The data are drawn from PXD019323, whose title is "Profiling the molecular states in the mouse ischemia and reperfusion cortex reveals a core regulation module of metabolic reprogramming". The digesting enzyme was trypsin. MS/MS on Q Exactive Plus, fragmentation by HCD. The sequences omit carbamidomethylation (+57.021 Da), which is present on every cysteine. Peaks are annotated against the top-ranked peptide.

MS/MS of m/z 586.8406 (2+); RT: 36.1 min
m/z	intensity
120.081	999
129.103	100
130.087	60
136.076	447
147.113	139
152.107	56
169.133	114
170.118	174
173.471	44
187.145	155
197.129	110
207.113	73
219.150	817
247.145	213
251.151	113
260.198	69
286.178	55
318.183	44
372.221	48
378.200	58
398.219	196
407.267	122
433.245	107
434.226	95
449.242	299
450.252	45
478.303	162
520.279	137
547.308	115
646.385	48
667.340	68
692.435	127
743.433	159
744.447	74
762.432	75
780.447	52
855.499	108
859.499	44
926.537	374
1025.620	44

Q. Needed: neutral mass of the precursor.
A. 1171.667 Da, found by subtracting 1.00728 from the m/z and multiplying the difference by 2.

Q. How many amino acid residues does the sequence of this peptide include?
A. Length: 9 residues.

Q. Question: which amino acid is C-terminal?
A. Residue: lysine (K).

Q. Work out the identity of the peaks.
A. y1 +K (147.113), y2 +L (260.198), y3 +F (407.267), y4 +A (478.303), y5 +K[hydroxyisobutyryl] (692.435), y6 +Y (855.499), y7 +A (926.537), b2 +FV (247.145), b3 +A (318.183), y1-H2O (129.103), y1-NH3 (130.087), a2 (219.150), int K[hydroxyisobutyryl]A (286.178), int K[hydroxyisobutyryl]AF (433.245), int AYK[hydroxyisobutyryl] (449.242), int AYK[hydroxyisobutyryl]A (520.279), immonium F (120.081), immonium Y (136.076)

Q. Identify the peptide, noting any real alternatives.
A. FVAYK[hydroxyisobutyryl]AFLK
Probability correct: 90%
Other candidates: none found

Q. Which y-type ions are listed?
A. y1, y2, y3, y4, y5, y6 and y7.

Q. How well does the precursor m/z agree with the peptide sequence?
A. Theoretical m/z = 586.8393, thus error = +2.1 ppm.